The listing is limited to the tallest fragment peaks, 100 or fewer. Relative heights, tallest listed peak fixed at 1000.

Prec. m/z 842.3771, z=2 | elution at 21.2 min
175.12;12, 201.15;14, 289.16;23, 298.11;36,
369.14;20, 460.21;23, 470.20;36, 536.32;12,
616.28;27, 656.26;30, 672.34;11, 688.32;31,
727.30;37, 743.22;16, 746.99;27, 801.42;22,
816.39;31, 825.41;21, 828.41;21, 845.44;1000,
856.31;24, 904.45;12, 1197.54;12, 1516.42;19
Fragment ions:
m/z 298.11: y2 +C(+47.98)K
m/z 369.14: y3 +A
m/z 470.20: y4 +T
m/z 656.26: y6 +GE
m/z 727.30: y7 +A
m/z 672.34: b6
m/z 1197.54: b12-NH3
Best candidate: VLPM(+15.99)NTGVEAGETAC(+47.98)K, 35%

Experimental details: Sample: Homo sapiens. Sample details: strain: HEK293; material: cells; genotype: overexpression of FLAG-ANKRD55 isoform 001; extract: total protein extract, FLAG immunoprecipitate; method: nanoLC-MS/MS, LTQ Orbitrap XL, DDA CID. Protease used: trypsin. The fragments were produced by CID.